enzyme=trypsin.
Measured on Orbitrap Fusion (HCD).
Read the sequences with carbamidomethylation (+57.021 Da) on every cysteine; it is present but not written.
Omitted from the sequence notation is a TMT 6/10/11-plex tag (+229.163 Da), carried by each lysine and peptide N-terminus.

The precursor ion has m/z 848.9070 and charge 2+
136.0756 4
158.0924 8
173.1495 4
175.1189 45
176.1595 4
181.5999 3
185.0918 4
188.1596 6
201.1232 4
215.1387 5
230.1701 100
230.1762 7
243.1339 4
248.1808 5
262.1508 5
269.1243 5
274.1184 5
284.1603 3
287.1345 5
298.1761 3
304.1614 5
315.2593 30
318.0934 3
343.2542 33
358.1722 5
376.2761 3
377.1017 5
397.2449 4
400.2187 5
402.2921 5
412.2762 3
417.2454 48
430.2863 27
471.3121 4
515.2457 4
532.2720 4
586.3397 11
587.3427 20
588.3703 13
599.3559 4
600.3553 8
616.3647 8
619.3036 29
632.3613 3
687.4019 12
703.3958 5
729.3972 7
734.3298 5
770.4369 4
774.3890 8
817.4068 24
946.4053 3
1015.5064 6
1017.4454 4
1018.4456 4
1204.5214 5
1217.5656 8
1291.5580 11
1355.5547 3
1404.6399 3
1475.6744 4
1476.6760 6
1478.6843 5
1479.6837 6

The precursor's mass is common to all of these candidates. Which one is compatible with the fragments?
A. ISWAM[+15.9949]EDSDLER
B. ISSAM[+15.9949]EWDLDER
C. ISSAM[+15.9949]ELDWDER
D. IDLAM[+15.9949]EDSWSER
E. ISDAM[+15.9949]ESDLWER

Selected: A, ISWAM[+15.9949]EDSDLER. Matching the b and y ions to the spectrum gives 10 for A, 5 for B, 4 for C, 3 for D and 4 for E.

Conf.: confident
Annotated peaks: [(230.1701, "whole tag"), (417.2454, "y3"), (175.1189, "y1"), (343.2542, "b1"), (315.2593, "a1"), (619.3036, "y5"), (430.2863, "b2"), (588.3703, "a3"), (687.4019, "b4"), (158.0924, "y1-NH3"), (616.3647, "b3"), (402.2921, "a2"), (274.1184, "internal SW"), (400.2187, "y3-NH3"), (215.1387, "internal LE-CO"), (304.1614, "y2"), (734.3298, "y6"), (287.1345, "y2-NH3"), (770.4369, "b5-CH4SO"), (532.2720, "y4"), (1018.4456, "y9-CH4SO M+1"), (243.1339, "internal LE"), (515.2457, "y4-NH3"), (1017.4454, "y9-CH4SO"), (412.2762, "b2-H2O"), (318.0934, "internal DSD"), (946.4053, "y8-CH4SO")]